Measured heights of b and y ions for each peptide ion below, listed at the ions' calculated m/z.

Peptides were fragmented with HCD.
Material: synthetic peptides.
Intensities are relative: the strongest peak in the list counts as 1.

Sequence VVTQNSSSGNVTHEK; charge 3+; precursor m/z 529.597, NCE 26
199.1441: 0.17 [b2]
276.1554: 0.01 [y2]
300.1918: 0.01 [b3]
392.7010: 0.01 [y7++]
436.2170: 0.01 [y8++]
514.2620: 0.04 [y4]
523.2491: 0.02 [y10++]
580.2706: 0.08 [y11++]
613.3304: 0.01 [y5]
644.2998: 0.05 [y12++]
694.8237: 1.00 [y13++]
744.3578: 0.11 [y14++]
784.3948: 0.02 [y7]
871.4268: 0.03 [y8]
958.4589: 0.02 [y9]
1045.4908: 0.02 [y10]
1159.5338: 0.04 [y11]

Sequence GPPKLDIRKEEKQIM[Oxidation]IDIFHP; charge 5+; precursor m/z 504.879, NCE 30
116.0706: 0.68 [y1]
155.0815: 0.51 [b2]
200.6026: 0.02 [y3++]
252.1343: 0.06 [b3]
253.1295: 0.30 [y2]
257.1446: 0.11 [y4++]
361.2158: 0.09 [b7++]
400.1979: 0.33 [y3]
493.3133: 0.04 [b5]
501.2599: 0.05 [y8++]
507.2912: 0.05 [b13+++]
513.2820: 0.31 [y4]
544.9859: 0.11 [b14+++]
593.9977: 0.31 [b15+++]
600.6539: 0.05 [y14+++]
608.3402: 1.00 [b6]
628.3090: 0.53 [y5]
631.6924: 0.09 [b16+++]
632.3564: 0.11 [b11++]
638.3486: 0.37 [y15+++]
670.0347: 0.27 [b17+++]
676.6909: 0.09 [y16+++]
707.7294: 0.11 [b18+++]
714.3856: 0.23 [y17+++]
741.3930: 0.25 [y6]
757.0839: 0.17 [y18+++]
760.4332: 0.05 [b13++]
888.4284: 0.05 [y7]

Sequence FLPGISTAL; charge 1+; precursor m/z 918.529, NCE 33
203.1390: 0.05 [y2]
261.1598: 0.08 [b2]
304.1867: 0.02 [y3]
391.2187: 0.04 [y4]
415.2340: 0.17 [b4]
504.3028: 0.01 [y5]
528.3181: 0.08 [b5]
615.3501: 0.02 [b6]
658.3770: 1.00 [y7]
716.3978: 0.01 [b7]
771.4611: 0.02 [y8]
787.4349: 0.02 [b8]

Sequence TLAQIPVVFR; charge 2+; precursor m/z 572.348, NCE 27
175.1190: 0.01 [y1]
215.1390: 0.30 [b2]
286.1761: 0.08 [b3]
309.1921: 0.03 [y5++]
322.1874: 0.02 [y2]
365.7342: 0.01 [y6++]
414.2347: 0.19 [b4]
421.2558: 0.02 [y3]
465.2820: 0.02 [y8++]
520.3242: 0.01 [y4]
527.3188: 0.09 [b5]
617.3770: 1.00 [y5]
730.4610: 0.22 [y6]
858.5196: 0.18 [y7]
929.5567: 0.40 [y8]

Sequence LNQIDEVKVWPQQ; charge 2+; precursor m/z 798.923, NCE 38
147.0764: 0.16 [y1]
228.1343: 0.52 [b2]
275.1350: 0.15 [y2]
356.1928: 0.59 [b3]
372.1878: 1.00 [y3]
469.2769: 0.05 [b4]
558.2671: 0.28 [y4]
584.3038: 0.05 [b5]
785.4304: 0.09 [y6]
812.4149: 0.07 [b7]
940.5098: 0.06 [b8]
1039.5782: 0.09 [b9]
1128.5684: 0.04 [y9]

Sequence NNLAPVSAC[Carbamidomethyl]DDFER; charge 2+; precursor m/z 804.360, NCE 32
175.1190: 0.05 [y1]
229.0931: 0.61 [b2]
342.1772: 0.54 [b3]
413.2143: 0.07 [b4]
451.2299: 0.09 [y3]
566.2569: 0.08 [y4]
598.2560: 0.06 [y10++]
633.7746: 0.01 [y11++]
681.2839: 0.02 [y5]
841.3145: 0.04 [y6]
912.3516: 0.05 [y7]
999.3836: 0.19 [y8]
1098.4520: 0.05 [y9]
1195.5048: 1.00 [y10]
1266.5419: 0.22 [y11]
1379.6260: 0.03 [y12]